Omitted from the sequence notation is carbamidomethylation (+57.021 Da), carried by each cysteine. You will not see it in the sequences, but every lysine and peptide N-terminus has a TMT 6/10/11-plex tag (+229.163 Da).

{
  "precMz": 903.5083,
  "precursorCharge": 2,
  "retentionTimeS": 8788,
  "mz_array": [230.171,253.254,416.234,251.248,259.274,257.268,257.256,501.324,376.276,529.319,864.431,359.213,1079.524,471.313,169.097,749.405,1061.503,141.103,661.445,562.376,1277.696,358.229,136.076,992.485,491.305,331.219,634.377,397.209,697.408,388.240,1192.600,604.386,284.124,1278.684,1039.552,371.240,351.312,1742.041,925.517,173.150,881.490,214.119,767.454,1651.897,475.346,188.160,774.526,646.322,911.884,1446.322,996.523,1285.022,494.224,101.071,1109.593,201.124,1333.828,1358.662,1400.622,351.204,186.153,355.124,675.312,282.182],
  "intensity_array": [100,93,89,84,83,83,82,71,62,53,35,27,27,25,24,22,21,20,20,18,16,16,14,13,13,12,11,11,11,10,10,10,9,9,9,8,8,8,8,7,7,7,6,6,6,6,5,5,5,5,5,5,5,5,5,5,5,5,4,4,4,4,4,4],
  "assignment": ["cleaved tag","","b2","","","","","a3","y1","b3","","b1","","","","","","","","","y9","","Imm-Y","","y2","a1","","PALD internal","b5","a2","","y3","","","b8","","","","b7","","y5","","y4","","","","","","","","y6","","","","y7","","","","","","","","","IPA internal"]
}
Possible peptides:
  EGIPALDNYLDK - secure
Formula: C76[13C]8H134N16[15N]2O25 | Matched intensity: 39% | From protein: Elongation factor 2 (MGAL_10B026869, A0A8B6EYD8) | Location: 830-841 | Stretches of unproven order: P4-A5

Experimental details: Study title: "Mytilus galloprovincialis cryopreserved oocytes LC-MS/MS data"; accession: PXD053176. In terms of species, the sample is from Mytilus galloprovincialis. Conditions of this sample: material: oocytes; multiplexed conditions: seawater control, DMSO 1.5 M, ethylene glycol 1.5 M, each cryoprotectant with flash freezing or monitored slow freezing; fraction: 4. Enzyme: trypsin. MS/MS acquired on LTQ Orbitrap Elite.